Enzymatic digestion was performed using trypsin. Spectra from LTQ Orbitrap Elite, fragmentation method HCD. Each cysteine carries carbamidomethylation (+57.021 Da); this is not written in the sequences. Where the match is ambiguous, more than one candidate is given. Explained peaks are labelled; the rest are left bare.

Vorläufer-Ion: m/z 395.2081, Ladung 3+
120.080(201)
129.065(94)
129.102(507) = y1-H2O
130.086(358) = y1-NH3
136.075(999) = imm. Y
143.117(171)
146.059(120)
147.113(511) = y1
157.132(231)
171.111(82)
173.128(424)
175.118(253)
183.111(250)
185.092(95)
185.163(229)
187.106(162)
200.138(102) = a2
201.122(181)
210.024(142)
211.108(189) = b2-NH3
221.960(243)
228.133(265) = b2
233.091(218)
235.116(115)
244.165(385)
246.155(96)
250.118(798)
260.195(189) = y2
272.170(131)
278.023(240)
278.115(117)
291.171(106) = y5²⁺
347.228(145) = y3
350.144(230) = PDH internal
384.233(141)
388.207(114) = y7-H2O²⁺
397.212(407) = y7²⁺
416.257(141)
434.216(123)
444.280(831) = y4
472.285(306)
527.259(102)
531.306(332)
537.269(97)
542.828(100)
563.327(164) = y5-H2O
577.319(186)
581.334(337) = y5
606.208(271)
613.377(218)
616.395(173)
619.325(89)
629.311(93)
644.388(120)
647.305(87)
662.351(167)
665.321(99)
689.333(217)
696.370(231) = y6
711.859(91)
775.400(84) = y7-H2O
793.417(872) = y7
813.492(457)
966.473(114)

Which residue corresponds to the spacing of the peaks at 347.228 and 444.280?
A difference of 97.052 is observed; it matches proline (P), residue mass 97.053.

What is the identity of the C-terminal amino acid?
Lysine, written K.

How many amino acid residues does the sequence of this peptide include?
A total of 10 residues.

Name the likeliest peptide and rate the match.
LNYPDHPSLK (prob. 99%)

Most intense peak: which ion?
Peak m/z 136.075 -> imm. Y: the immonium ion of tyrosine.

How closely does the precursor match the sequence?
The deviation from the calculated m/z of 395.2084 is -0.7 ppm.

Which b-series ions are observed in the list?
b2.